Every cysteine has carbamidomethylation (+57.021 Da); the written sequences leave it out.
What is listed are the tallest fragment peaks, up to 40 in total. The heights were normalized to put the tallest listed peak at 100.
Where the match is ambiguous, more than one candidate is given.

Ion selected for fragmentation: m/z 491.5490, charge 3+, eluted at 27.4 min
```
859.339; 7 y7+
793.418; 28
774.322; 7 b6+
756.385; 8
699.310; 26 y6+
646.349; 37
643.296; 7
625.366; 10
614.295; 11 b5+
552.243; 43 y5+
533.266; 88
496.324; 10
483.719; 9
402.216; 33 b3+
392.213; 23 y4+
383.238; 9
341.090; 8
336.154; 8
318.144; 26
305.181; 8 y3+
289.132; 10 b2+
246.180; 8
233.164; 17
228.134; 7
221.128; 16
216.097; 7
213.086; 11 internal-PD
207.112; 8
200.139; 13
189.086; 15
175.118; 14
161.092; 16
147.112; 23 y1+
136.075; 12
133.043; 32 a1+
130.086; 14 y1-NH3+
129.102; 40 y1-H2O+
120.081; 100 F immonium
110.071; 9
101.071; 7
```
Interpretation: CKLPDCFCSGTK
Certainty: 99%
Competing matches: none close
Molecular formula: C60H97N17O20S3
Mass error: -0.4 ppm
Intensity explained: 49%
Cleavages seen: 8 of 11
Protein match: Uncharacterized protein LOC116302668 (LOC116302668, A0A6P8IM20)
Residues whose order the peaks leave open: C1-K2, P4-D5, G10-T11
Probably mixed in: TSFIGTAER (2+), giving y1+ 175.118, b2+ 189.086, b3+ 336.154, y5+ 533.266, y6+ 646.349, y7+ 793.418

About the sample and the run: The biological source of the sample is Actinia fragacea. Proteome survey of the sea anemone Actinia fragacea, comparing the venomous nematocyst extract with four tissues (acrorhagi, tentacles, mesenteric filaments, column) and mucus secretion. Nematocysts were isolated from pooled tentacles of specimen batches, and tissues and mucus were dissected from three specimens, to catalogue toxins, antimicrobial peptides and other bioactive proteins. Recorded for this sample: material: nematocysts; extract: SDT buffer protein extract, trypsin digest. Protease for the digest: trypsin. Analysis was carried out on Q Exactive HF.